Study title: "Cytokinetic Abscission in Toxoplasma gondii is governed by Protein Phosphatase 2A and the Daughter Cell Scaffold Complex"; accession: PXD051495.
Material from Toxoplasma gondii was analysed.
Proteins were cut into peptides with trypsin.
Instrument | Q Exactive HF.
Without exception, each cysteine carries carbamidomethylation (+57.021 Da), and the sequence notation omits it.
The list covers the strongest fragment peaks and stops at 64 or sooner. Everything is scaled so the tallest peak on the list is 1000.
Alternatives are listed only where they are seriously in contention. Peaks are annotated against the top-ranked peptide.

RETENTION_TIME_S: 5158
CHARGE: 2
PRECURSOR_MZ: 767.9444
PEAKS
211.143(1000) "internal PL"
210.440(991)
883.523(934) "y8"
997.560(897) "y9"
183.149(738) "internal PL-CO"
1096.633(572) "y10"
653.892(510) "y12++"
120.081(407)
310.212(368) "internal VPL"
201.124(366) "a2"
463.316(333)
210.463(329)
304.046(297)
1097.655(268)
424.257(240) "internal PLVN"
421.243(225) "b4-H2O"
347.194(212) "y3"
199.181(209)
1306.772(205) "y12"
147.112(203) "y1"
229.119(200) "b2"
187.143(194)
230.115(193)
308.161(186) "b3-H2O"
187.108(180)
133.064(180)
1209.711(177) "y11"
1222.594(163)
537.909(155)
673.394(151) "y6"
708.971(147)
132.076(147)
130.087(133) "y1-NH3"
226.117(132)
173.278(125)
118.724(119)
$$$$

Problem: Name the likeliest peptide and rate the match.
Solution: EVPLVNPLNLVAEK
Match probability: 0.99
Competing matches: none found

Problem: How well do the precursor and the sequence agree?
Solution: Error -1.6 ppm vs. calculated m/z 767.9456.